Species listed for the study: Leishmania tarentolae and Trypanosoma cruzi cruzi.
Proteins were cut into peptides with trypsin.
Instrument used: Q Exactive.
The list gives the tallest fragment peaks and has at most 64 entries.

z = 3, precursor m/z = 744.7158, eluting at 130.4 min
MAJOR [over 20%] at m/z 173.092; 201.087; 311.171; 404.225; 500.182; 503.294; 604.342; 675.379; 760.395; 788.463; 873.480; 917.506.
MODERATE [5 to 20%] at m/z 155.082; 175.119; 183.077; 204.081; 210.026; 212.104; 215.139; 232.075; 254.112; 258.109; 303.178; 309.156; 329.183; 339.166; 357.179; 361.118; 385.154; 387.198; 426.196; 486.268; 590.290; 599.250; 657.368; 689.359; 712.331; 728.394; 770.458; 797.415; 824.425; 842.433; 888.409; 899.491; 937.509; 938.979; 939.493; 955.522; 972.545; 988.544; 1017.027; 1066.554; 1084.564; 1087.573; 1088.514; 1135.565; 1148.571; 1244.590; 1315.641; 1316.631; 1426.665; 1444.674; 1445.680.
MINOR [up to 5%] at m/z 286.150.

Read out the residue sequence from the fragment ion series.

The neutral mass of the precursor (m/z 744.7158, 3+) is 2231.126 Da.

We read the y series from the C-terminus, starting from water plus a proton (19.018):
y1 175.119: +156.101 = R
y2 303.178: +128.059 = Q
y3 404.225: +101.047 = T
y4 503.294: +99.069 = V
y5 604.342: +101.048 = T
y6 675.379: +71.037 = A
y7 788.463: +113.084 = L/I
y8 917.506: +129.043 = E
y9 988.544: +71.038 = A
y10 1148.571: +160.027 = C(+57.02)
Going from the last y ion to the whole peptide (MH+): 1083.56 = an unassigned stretch

The b-ion series, read from the N-terminus, with a start of 1.007 (one proton):
b2 201.087: +200.080 = perhaps A + E (order unknown)
b3 258.109: +57.022 = G
b4 357.179: +99.070 = V
b? 842.433: +485.254 = an unassigned stretch
b? 955.522: +113.089 = L/I
b? 1084.564: +129.042 = E
b? 1244.590: +160.026 = C(+57.02)
b? 1315.641: +71.051 = A
b? 1444.674: +129.033 = E

These singly charged ions give only part of the sequence: {200.080}GV{485.254}LEC[Carbamidomethyl]AELATVTQR. Mass does not tell L from I, so L stands for either.

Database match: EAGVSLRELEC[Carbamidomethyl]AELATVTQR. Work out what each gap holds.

200.080 Da is EA, whose residues add up to 200.080.
485.254 Da is SLRE, whose residues add up to 485.260.
Whole peptide: calculated 2231.122 Da, measured 2231.126.

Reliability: firm, 99%
Ions assigned: 173.092 a2, 175.119 y1, 183.077 b2-18, 201.087 b2, 204.081 int(C[Carbamidomethyl]A-28), 232.075 int(C[Carbamidomethyl]A), 258.109 b3, 286.150 y2-17, 303.178 y2, 329.183 a4, 339.166 b4-18, 357.179 b4, 361.118 int(EC[Carbamidomethyl]A), 387.198 y3-17, 404.225 y3, 426.196 b5-18, 486.268 y4-17, 503.294 y4, 604.342 y5, 657.368 y6-18, 675.379 y6, 770.458 y7-18, 788.463 y7, 824.425 b8-18, 842.433 b8, 899.491 y8-18, 917.506 y8, 937.509 b9-18, 955.522 b9, 988.544 y9, 1066.554 b10-18, 1084.564 b10, 1148.571 y10, 1244.590 b11, 1315.641 b12, 1426.665 b13-18, 1444.674 b13, 1445.680 b13 iso1